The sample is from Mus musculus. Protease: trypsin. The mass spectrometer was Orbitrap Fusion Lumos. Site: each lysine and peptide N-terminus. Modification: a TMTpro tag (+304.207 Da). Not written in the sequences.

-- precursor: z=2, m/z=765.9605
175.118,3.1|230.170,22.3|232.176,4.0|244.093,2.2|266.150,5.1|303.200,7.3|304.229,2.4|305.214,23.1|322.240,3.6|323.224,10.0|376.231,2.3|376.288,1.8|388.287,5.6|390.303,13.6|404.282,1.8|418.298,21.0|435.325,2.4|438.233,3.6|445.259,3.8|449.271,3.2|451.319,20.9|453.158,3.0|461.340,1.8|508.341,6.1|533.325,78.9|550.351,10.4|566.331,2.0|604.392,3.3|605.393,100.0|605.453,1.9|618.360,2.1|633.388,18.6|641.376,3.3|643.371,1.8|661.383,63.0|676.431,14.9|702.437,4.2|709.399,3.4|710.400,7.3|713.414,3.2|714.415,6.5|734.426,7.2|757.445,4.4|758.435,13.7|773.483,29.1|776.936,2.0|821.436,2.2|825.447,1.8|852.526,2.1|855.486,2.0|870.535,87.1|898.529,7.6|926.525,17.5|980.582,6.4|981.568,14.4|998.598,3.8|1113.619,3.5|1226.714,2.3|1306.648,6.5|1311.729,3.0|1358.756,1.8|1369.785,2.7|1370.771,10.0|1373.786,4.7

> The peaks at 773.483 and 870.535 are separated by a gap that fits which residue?
Gap 97.052: proline (P), residue mass 97.053.

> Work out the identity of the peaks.
451.319	y1 +K
508.341	y2 +G
605.393	y3 +P
676.431	y4 +A
773.483	y5 +P
870.535	y6 +P
998.598	y7 +Q
1113.619	y8 +D
418.298	b1 +L
533.325	b2 +D
661.383	b3 +Q
758.435	b4 +P
855.486	b5 +P
926.525	b6 +A
981.568	y7-NH3
643.371	b3-H2O
390.303	a1
633.388	a3
898.529	a6
757.445	parent-NH3²⁺
244.093	DQ internal
266.150	PPA internal
305.214	intact tag

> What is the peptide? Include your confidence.
LDQPPAPGK
Match probability: 99%
Also possible: nothing close

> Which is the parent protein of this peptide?
C-C motif chemokine 21a (Ccl21a, P84444), residues 90 to 98 (other genes whose proteins hold it: 1).

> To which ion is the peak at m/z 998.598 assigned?
The peak at m/z 998.598 comes from y7, that is, the last 7 residues (QPPAPGK), charge 1+.

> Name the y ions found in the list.
y1, y2, y3, y4, y5, y6, y7 and y8.